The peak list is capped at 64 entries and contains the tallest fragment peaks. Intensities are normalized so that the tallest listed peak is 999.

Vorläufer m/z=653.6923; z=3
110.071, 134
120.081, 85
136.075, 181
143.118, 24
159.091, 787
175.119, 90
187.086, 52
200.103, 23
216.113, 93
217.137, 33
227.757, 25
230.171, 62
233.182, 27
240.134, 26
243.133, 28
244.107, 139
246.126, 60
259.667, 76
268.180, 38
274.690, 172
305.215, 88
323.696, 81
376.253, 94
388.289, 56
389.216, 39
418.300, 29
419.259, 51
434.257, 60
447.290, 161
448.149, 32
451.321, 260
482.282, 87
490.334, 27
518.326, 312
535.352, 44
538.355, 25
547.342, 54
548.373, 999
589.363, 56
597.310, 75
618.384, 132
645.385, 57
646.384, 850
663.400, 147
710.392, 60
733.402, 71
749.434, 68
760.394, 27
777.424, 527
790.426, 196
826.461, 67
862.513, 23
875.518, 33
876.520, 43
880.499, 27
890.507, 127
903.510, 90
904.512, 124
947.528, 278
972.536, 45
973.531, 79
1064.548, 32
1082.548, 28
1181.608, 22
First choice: [TMTpro]-AAAQMIGWYDPK[TMTpro]
Reliability: near certain
Share of listed intensity explained: 69%
Backbone bonds with an ion: 11 of 11
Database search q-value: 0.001
Protein: Arginine--tRNA ligase, cytoplasmic (RARS1, P54136)
Position in protein: 421-432
Organism: Homo sapiens
Identified fragments:
110.071, 134 (?)
120.081, 85 (?)
136.075, 181 (immonium Y)
143.118, 24 (?)
159.091, 787 (immonium W)
175.119, 90 (?)
187.086, 52 (?)
200.103, 23 (internal AQ)
216.113, 93 (internal GW-28)
217.137, 33 (?)
227.757, 25 (?)
230.171, 62 (?)
233.182, 27 (?)
240.134, 26 (?)
243.133, 28 (?)
244.107, 139 (internal GW)
246.126, 60 (?)
259.667, 76 (?)
268.180, 38 (?)
274.690, 172 (y2^2+)
305.215, 88 (intact tag)
323.696, 81 (?)
376.253, 94 (b1)
388.289, 56 (?)
389.216, 39 (?)
418.300, 29 (?)
419.259, 51 (?)
434.257, 60 (?)
447.290, 161 (b2)
448.149, 32 (?)
451.321, 260 (y1)
482.282, 87 (?)
490.334, 27 (a3)
518.326, 312 (b3)
535.352, 44 (?)
538.355, 25 (?)
547.342, 54 (?)
548.373, 999 (y2)
589.363, 56 (?)
597.310, 75 (?)
618.384, 132 (?)
645.385, 57 (y3-18)
646.384, 850 (b4)
663.400, 147 (y3)
710.392, 60 (?)
733.402, 71 (?)
749.434, 68 (a5)
760.394, 27 (b5-17)
777.424, 527 (b5)
790.426, 196 (?)
826.461, 67 (y4)
862.513, 23 (a6)
875.518, 33 (?)
876.520, 43 (?)
880.499, 27 (?)
890.507, 127 (b6)
903.510, 90 (?)
904.512, 124 (?)
947.528, 278 (b7)
972.536, 45 (?)
973.531, 79 (?)
1064.548, 32 (?)
1082.548, 28 (?)
1181.608, 22 (?)

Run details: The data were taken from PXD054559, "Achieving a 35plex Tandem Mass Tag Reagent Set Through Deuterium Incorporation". Species sampled: Homo sapiens. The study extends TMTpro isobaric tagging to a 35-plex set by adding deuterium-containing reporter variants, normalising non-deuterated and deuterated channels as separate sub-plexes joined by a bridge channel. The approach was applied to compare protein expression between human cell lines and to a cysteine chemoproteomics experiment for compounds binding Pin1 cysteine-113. Conditions of this sample: material: cells. The sample was digested using trypsin. The experiment used HCD for fragmentation.